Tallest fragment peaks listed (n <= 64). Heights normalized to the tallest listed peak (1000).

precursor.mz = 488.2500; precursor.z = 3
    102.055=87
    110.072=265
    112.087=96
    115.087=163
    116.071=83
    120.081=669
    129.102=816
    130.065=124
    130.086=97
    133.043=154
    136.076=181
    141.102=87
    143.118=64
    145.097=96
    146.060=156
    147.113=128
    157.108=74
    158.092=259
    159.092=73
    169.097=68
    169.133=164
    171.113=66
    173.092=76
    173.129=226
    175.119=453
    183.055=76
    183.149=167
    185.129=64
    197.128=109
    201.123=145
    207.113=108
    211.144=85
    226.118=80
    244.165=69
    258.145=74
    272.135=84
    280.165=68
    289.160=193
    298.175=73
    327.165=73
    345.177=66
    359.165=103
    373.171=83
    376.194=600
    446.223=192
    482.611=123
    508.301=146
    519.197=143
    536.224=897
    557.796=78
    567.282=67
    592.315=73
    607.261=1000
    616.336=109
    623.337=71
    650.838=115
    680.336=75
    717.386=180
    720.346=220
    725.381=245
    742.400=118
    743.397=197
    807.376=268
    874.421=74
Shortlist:
1. TKDTPLSLAC[Carbamidomethyl]SGGR: 0.99
PTMs: carbamidomethylation on C10; Elemental formula: C59H103N19O22S; Calculated monoisotopic mass: 1461.7246 Da; Mass error: +2.5 ppm; Measured neutral mass: 1461.728 Da; Residues whose order the peaks leave open: T1-D3, P5-L6
What each peak is: y(1) (175.119) | y(3) (289.160) | y(4) (376.194) | y(5) (536.224) | y(6) (607.261) | y(7) (720.346) | y(8) (807.376) | b(3) (345.177) | b(3)++ (173.092) | b(4) (446.223) | b(7) (743.397) | y(1)-H2O (157.108) | y(1)-NH3 (158.092) | y(3)-NH3 (272.135) | y(4)-NH3 (359.165) | y(5)-NH3 (519.197) | b(3)-H2O (327.165) | b(7)-H2O (725.381) | internal LS-CO (173.129) | internal PL-CO (183.149) | internal LA (185.129) | internal LS (201.123) | internal PL (211.144) | internal PLS-H2O (280.165) | internal PLS (298.175) | Imm-R-NH3 (112.087) | Imm-C(cam) (133.043)

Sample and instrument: The sample was obtained from Homo sapiens. Sample details: strain: HUVEC (primary human umbilical vein endothelial cells); material: endothelial cells; treatment: interleukin 1-beta; extract: nuclear protein fraction; method: label-free DDA, Q Exactive. The proteins had been digested by trypsin. Tandem mass spectra were obtained by HCD.